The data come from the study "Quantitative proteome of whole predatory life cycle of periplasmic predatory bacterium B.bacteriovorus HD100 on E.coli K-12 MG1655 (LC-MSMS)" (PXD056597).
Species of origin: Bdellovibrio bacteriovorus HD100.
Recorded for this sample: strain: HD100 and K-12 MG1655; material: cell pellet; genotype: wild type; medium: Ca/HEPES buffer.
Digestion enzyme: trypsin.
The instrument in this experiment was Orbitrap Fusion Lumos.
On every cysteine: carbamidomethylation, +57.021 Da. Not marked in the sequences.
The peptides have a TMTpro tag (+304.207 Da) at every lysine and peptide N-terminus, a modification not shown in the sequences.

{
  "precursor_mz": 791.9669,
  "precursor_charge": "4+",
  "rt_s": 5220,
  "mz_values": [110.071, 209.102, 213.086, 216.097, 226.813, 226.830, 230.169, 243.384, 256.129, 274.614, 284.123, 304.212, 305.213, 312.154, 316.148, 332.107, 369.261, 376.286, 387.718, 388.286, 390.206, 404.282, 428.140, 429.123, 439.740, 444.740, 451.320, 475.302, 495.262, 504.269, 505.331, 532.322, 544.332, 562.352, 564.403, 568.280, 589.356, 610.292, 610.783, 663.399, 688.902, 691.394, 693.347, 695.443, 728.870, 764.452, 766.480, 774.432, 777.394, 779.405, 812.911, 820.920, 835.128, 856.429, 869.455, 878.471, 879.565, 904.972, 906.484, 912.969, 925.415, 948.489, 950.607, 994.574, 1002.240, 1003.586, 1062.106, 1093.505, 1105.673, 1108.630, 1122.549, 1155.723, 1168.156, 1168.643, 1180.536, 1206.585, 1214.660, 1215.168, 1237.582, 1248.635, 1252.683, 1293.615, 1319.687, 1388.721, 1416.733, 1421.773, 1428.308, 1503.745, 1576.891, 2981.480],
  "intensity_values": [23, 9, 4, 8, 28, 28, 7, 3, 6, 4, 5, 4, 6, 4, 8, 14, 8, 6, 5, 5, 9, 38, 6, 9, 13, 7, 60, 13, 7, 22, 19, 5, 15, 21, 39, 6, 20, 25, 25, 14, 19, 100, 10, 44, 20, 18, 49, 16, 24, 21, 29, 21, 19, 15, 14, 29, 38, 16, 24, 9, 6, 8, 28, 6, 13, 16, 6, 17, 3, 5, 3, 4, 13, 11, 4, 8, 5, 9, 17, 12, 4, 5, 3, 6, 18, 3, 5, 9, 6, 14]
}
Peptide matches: {"KPDLDAQLVAESIAQQLEKR": 0.90}
Precursor error: -0.0 ppm
Share of listed intensity explained: 9%
Bonds covered: 7 of 19
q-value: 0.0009
Species: Bdellovibrio bacteriovorus
Assignments:
304.212 → y2++
305.213 → tag ion
369.261 → b1++
475.302 → b3++
544.332 → y6-H2O++
589.356 → b5++
688.902 → b7++
994.574 → y15++
1105.673 → y6+
1108.630 → y17++
1214.660 → y19++
1215.168 → y19++ iso1
1576.891 → y11+